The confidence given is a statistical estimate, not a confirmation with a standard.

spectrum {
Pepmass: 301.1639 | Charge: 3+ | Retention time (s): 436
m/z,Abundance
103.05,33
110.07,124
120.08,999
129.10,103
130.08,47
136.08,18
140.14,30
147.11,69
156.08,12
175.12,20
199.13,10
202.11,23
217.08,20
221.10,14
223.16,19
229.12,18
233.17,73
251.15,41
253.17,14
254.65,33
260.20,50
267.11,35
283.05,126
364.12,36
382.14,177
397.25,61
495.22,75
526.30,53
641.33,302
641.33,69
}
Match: FIDEHLK
Conf.: very high
Monoisotopic mass: 900.4705 Da
Precursor error: -0.7 ppm
Cleavages seen: 5 of 6
Observed mass: 900.470 Da
Peak assignments:
- immonium H, 110.07
- immonium F, 120.08
- y1-H2O, 129.10
- y1, 147.11
- y3++, 199.13
- int HL-CO, 223.16
- int ID, 229.12
- a2, 233.17
- int HL, 251.15
- y4-H2O++, 254.65
- y2, 260.20
- int EH, 267.11
- int DEH-H2O, 364.12
- int DEH, 382.14
- y3, 397.25
- int IDEH, 495.22
- y4, 526.30
- y5, 641.33

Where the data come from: The proteins underwent trypsin digestion.